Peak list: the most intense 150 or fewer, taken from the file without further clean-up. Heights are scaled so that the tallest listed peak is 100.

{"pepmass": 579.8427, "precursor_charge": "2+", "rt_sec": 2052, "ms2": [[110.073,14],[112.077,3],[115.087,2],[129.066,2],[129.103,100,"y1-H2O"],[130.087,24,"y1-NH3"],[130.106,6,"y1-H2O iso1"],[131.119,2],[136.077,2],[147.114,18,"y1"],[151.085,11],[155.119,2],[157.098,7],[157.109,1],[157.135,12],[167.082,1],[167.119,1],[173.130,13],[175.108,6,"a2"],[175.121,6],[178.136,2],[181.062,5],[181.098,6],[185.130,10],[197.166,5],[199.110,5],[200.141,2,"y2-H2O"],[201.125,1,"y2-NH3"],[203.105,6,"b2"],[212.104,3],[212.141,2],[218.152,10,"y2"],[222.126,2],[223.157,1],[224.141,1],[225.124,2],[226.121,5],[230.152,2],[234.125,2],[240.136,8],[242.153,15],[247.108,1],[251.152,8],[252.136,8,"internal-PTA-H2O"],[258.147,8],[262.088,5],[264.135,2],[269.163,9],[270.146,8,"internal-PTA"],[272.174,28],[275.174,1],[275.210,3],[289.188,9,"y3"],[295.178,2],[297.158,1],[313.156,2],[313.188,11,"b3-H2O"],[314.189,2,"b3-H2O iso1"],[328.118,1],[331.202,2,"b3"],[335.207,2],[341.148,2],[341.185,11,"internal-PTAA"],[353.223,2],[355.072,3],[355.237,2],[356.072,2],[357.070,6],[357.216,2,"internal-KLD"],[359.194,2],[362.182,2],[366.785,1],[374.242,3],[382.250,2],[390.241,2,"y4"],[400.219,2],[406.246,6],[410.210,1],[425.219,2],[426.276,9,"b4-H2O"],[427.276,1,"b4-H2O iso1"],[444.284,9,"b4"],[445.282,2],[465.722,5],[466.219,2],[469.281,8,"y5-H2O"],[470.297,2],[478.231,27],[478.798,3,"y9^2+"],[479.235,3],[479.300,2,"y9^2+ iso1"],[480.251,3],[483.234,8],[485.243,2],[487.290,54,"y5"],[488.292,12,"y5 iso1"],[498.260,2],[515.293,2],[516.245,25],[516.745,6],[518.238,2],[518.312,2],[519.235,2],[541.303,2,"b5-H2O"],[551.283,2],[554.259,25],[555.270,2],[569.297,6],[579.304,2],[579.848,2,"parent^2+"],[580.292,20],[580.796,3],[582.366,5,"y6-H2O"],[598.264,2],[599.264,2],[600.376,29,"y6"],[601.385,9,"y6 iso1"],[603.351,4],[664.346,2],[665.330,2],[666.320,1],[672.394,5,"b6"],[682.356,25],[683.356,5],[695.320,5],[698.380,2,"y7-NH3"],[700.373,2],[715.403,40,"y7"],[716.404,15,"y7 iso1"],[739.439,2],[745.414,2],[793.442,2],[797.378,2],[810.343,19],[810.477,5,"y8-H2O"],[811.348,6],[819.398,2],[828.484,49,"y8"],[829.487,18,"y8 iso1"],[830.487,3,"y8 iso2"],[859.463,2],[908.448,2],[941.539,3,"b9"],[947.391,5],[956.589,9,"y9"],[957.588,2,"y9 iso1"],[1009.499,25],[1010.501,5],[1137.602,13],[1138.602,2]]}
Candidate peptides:
#1 TTKLDIPTAAK (confidence 0.99)
Modified residues: none; Error: +4.5 ppm; Explained intensity: 48%; Bond coverage: 9 of 10; From protein: Tectonic-1 (TCTN1, Q2MV58); Species: Homo sapiens; Measured neutral mass: 1157.671 Da

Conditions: Origin (species): Homo sapiens. Fragmentation type: HCD.